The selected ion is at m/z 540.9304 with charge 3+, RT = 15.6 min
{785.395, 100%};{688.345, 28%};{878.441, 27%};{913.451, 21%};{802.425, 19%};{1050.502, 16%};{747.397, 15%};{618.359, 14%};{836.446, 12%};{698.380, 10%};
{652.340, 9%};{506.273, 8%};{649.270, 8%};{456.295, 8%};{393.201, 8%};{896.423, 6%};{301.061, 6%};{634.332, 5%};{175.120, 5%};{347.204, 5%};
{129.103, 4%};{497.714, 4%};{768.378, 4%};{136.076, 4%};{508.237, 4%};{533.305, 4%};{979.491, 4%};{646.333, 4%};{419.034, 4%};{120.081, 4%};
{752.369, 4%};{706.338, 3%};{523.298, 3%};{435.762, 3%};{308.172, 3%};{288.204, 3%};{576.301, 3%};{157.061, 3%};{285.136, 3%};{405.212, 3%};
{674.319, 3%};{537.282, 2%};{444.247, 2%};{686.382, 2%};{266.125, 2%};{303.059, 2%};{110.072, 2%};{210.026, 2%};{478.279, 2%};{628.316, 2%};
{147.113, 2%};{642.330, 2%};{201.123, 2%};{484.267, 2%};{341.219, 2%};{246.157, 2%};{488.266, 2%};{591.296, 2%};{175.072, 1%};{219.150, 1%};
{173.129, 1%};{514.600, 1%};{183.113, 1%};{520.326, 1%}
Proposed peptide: SDPTGLHQPPWTER, confident
Modified residues: none
Elemental formula: C71H105N21O23
Calculated mass: 1619.7692 Da
Observed mass: 1619.769 Da
Matched peaks: 110.072 is Imm-H; 175.072 is a2; 175.120 is y1; 266.125 is int HQ; 308.172 is int GLH; 393.201 is y6 2+; 405.212 is y3; 506.273 is int PTGLH; 591.296 is y4; 634.332 is int PTGLHQ; 652.340 is y11-H2O 2+; 688.345 is y5; 768.378 is y6-NH3; 785.395 is y6; 896.423 is y7-NH3; 913.451 is y7; 1050.502 is y8

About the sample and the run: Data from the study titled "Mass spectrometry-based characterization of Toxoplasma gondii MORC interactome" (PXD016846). Species in the dataset: Toxoplasma gondii RH and Toxoplasma gondii PRU. The study asks which proteins bind the Toxoplasma gondii MORC protein, a transcriptional repressor of sexual commitment. HA-Flag-tagged MORC was affinity purified from tachyzoites of two strains (RH and Pru, both lacking ku80), and the co-purified proteins were separated by gel and identified by tandem mass spectrometry. Conditions of this sample: genotype: HA-Flag-tagged MORC, ku80 knockout; material: parasite cell extract, affinity purified eluate gel band; treatment: anti-FLAG pull-down of MORC. Proteins were digested with trypsin.